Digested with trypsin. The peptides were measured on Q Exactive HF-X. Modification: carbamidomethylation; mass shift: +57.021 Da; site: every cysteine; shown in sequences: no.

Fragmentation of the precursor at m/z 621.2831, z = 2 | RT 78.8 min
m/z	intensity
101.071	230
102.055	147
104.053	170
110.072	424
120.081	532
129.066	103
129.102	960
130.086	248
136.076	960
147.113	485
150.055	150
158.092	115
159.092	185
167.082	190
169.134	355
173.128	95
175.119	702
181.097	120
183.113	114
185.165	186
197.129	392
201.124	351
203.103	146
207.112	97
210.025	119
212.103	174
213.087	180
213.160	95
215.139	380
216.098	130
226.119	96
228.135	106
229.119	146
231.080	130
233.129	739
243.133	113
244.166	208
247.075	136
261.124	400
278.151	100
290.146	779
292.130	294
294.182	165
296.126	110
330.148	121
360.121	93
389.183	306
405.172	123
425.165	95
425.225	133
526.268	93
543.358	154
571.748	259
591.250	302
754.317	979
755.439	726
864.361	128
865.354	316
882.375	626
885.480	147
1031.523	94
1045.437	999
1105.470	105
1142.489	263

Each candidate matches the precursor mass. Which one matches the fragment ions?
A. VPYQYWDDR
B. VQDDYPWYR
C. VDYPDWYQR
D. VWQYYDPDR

Answer A: VPYQYWDDR.

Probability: 0.99
Matched peaks: 1045.44 -> y7, 754.32 -> y5, 136.08 -> immonium Y, 290.15 -> y2, 233.13 -> internal PY-CO, 175.12 -> y1, 882.38 -> y6, 261.12 -> internal PY, 197.13 -> b2, 169.13 -> a2, 865.35 -> y6-NH3, 389.18 -> internal PYQ, 591.25 -> y4, 292.13 -> internal YQ, 1142.49 -> y8, 571.75 -> y8++, 101.07 -> immonium Q, 159.09 -> immonium W, 864.36 -> y6-H2O, 405.17 -> y3, 158.09 -> y1-NH3, 296.13 -> y4++